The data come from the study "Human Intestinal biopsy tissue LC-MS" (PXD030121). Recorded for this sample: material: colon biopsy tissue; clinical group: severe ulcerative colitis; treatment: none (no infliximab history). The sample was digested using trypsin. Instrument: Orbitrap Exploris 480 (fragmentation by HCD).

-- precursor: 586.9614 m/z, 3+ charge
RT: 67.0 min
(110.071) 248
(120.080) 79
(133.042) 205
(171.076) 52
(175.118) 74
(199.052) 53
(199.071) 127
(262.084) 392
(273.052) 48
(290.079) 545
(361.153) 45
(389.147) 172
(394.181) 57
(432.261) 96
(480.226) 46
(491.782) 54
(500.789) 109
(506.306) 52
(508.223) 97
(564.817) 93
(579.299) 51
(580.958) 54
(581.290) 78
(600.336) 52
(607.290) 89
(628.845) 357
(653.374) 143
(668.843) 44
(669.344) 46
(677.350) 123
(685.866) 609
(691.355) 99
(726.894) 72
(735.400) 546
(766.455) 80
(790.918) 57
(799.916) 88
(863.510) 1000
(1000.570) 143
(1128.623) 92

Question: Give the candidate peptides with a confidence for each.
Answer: C(+57.02)EVNGAGAHPLFAFLR (0.99)

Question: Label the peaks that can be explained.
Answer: imm H at 110.07 | imm F at 120.08 | a1 at 133.04 | y1 at 175.12 | a2 at 262.08 | b2 at 290.08 | a3 at 361.15 | b3 at 389.15 | y7^2 at 432.26 | y8^2 at 500.79 | y4 at 506.31 | y10^2 at 564.82 | p-18^3 at 580.96 | p-17^3 at 581.29 | y11^2 at 600.34 | y12^2 at 628.85 | y5 at 653.37 | y13-17^2 at 677.35 | y13^2 at 685.87 | y14-17^2 at 726.89 | y14^2 at 735.40 | y6 at 766.46 | y15-18^2 at 790.92 | y15^2 at 799.92 | y7 at 863.51 | y8 at 1000.57 | y10 at 1128.62

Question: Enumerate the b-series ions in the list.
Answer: b2 and b3.

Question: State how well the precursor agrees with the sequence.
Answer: The theoretical m/z is 586.9630, which gives an error of -2.7 ppm.

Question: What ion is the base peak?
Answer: The peak at m/z 863.510 is y7: the last 7 residues (PLFAFLR), charge 1+.